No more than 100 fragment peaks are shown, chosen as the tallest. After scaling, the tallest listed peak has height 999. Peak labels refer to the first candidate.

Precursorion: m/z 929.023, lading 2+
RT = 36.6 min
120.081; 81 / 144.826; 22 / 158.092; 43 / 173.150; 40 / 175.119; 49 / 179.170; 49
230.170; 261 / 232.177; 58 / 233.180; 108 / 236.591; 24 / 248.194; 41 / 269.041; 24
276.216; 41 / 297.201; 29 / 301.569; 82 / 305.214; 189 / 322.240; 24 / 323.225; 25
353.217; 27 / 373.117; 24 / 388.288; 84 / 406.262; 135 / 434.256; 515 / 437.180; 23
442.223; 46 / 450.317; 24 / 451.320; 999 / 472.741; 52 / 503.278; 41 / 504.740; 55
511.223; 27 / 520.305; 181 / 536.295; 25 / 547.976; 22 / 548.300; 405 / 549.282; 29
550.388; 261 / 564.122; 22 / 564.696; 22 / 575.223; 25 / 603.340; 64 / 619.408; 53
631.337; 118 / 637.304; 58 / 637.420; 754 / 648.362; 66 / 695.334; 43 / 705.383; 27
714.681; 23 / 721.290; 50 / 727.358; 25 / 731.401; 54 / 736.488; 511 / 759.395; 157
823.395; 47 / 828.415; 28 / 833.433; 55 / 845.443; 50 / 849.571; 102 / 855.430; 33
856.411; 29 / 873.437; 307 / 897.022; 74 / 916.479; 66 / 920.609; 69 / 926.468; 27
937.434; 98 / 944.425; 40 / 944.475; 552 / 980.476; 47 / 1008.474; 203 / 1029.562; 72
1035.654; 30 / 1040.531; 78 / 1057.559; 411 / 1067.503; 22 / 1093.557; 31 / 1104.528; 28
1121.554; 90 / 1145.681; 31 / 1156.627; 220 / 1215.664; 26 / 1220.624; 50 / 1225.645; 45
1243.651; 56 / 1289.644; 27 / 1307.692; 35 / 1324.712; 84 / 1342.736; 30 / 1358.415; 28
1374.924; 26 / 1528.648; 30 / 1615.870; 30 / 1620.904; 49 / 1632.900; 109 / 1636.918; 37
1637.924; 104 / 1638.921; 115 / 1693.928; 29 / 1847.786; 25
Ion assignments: 451.320 = y1; 550.388 = y2; 637.420 = y3; 736.488 = y4; 849.571 = y5; 920.609 = y6; 434.256 = b1; 548.300 = b2; 695.334 = b3; 823.395 = b4; 937.434 = b5; 1008.474 = b6; 1121.554 = b7; 1220.624 = b8; 619.408 = y3-H2O; 1145.681 = y8-NH3; 631.337 = b3-CH4SO; 759.395 = b4-CH4SO; 873.437 = b5-CH4SO; 944.475 = b6-CH4SO; 1057.559 = b7-CH4SO; 1104.528 = b7-NH3; 1156.627 = b8-CH4SO; 1243.651 = b9-CH4SO; 1289.644 = b9-H2O; 1342.736 = b10-CH4SO; 406.262 = a1; 520.305 = a2; 980.476 = a6; 1093.557 = a7; 897.022 = p-CH4SO 2+; 305.214 = cleaved tag
Best match: [TMTpro]-ENM[Oxidation]QNAIVSVK[TMTpro]
Confidence: 99%
PTMs: a TMTpro tag on the N-terminus, oxidation on M3 and a TMTpro tag on K11
Formula: C67[13C]14H139N17[15N]4O25S
Theoretical neutral mass: 1856.0323 Da
Intensity explained: 68%
Bond coverage: 10 of 10
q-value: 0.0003
Protein match: Inactive phospholipase C-like protein 1 (Plcl1, Q62688)
Protein positions: 903-913
Neutral mass: 1856.031 Da
Residues the ladder does not order: none

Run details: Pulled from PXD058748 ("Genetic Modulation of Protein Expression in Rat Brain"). The sample comes from Rattus norvegicus. Experimental condition: material: whole brain. Digestion: trypsin. Fragmentation was carried out by HCD, with Orbitrap Fusion as the instrument.